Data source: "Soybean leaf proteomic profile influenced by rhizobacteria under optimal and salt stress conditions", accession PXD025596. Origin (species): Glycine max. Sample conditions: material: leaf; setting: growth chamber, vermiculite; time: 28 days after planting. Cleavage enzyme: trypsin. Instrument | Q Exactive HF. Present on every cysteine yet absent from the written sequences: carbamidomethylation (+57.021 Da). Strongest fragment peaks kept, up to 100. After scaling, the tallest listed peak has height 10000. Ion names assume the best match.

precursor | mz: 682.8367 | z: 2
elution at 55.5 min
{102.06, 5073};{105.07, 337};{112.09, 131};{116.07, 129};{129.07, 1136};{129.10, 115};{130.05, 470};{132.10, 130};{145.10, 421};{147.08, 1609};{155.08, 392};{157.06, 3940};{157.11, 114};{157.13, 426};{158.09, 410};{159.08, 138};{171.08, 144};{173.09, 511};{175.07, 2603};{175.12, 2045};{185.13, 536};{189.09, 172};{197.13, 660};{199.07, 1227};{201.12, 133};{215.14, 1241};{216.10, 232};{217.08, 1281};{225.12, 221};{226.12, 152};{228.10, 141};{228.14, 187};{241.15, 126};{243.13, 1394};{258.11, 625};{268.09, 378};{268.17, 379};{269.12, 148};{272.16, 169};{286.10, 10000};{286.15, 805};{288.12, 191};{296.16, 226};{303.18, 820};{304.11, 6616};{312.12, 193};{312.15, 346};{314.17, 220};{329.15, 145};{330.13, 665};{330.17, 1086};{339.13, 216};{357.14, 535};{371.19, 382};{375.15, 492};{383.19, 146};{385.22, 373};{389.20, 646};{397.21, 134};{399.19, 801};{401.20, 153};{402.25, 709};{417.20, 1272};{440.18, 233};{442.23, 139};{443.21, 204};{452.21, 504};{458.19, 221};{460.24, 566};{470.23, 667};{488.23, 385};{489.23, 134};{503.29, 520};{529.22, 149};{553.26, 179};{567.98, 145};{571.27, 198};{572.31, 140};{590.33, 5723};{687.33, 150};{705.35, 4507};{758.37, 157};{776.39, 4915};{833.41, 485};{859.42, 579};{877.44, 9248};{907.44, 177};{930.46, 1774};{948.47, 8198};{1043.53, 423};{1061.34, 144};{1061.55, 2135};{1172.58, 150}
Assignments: 175.12 = y1 +R | 303.18 = y2 +Q | 402.25 = y3 +V | 503.29 = y4 +T | 590.33 = y5 +S | 705.35 = y6 +D | 776.39 = y7 +A | 877.44 = y8 +T | 948.47 = y9 +A | 1061.55 = y10 +L | 175.07 = b2 +SS | 304.11 = b3 +E | 417.20 = b4 +L | 488.23 = b5 +A | 157.11 = y1-H2O | 158.09 = y1-NH3 | 286.15 = y2-NH3 | 385.22 = y3-NH3 | 572.31 = y5-H2O | 758.37 = y7-H2O | 859.42 = y8-H2O | 930.46 = y9-H2O | 157.06 = b2-H2O | 286.10 = b3-H2O | 399.19 = b4-H2O | 470.23 = b5-H2O | 571.27 = b6-H2O | 147.08 = a2 | 389.20 = a4 | 460.24 = a5 | 145.10 = int. AT-CO | 155.08 = int. AT-H2O | 157.13 = int. LA-CO | 171.08 = int. ST-H2O | 173.09 = int. AT | 185.13 = int. LA | 189.09 = int. ST | 199.07 = int. SE-H2O | 201.12 = int. TV | 215.14 = int. EL-CO | 217.08 = int. SE | 225.12 = int. EL-H2O | 228.14 = int. VQ | 243.13 = int. EL | 296.16 = int. ELA-H2O | 312.15 = int. SEL-H2O | 314.17 = int. ELA | 330.17 = int. SEL | 375.15 = int. TADS | 102.06 = imm E | 112.09 = imm R-NH3
Match: SSELATADSTVQR [confident]
Mods: none
Elemental formula: C54H93N17O24
Monoisotopic mass: 1363.6579 Da
Backbone bonds with an ion: 11 of 12
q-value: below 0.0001
Protein: Rhodanese domain-containing protein (LOC100784482, I1MKL0)
Organism: Glycine max
Residues the ladder does not order: none